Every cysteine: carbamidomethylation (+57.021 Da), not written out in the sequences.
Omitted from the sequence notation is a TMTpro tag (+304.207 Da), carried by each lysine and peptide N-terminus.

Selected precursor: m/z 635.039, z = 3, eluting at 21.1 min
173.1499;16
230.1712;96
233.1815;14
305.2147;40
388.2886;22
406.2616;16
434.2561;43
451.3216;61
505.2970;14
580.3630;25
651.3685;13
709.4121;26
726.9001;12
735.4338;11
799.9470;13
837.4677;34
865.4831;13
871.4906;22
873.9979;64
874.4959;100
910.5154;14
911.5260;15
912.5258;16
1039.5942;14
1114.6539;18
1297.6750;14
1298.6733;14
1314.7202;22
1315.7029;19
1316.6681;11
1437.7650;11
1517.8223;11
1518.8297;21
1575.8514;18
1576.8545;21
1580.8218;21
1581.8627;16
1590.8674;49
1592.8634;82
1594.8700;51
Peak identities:
m/z 451.32: y1
m/z 580.36: y2
m/z 709.41: y3
m/z 837.47: y4
m/z 735.43: y7++
m/z 434.26: b1
m/z 505.30: b2
m/z 726.90: b7++
m/z 406.26: a1
m/z 305.21: whole tag
Best hit: EAEKQEEK, probability 99%
Formula: C64[13C]21H142N14[15N]6O27; Calculated mass: 1902.0880 Da; Intensity explained: 25%; Bond coverage: 6 of 7; Stretches of unproven order: E3-K4

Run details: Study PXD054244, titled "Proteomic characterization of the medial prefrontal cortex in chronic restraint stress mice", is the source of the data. Taxon: Mus musculus. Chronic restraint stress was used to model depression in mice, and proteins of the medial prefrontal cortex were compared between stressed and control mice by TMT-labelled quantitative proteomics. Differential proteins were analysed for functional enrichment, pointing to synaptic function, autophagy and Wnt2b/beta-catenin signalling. Sample details: material: medial prefrontal cortex. The proteins were cleaved with trypsin. Spectra were acquired on Orbitrap Fusion Lumos.